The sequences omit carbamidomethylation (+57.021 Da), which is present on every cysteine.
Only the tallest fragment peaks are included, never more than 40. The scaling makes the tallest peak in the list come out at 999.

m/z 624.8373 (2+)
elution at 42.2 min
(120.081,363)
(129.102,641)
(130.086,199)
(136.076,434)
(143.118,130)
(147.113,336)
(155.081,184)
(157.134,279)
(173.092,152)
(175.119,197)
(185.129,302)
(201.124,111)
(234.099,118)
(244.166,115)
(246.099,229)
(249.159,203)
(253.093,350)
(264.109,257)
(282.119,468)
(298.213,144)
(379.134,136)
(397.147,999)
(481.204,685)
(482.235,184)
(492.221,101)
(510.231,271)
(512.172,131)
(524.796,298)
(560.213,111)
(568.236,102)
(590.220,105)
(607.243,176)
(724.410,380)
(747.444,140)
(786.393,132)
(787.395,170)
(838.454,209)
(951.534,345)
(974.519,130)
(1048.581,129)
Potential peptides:
* EAPGFLLDMKK, probability 0.90
Modified residues: none
Chemical formula: C57H93N13O16S
Theoretical neutral mass: 1247.6584 Da
Error: +1.3 ppm
Explained intensity: 26%
Interpreted peaks: 120.08 [immonium F], 129.10 [y1-H2O], 130.09 [y1-NH3], 147.11 [y1], 173.09 [a2], 524.80 [y9 2+], 747.44 [y6], 951.53 [y8], 1048.58 [y9]

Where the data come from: The sample: organism: Metallosphaera javensis and Candidatus Micrarchaeota ARM-1; material: whole cells; treatment: co-culture with symbiont ARM-1. Digested with trypsin. Fragment spectra were generated by HCD and measured on Orbitrap Exploris 480.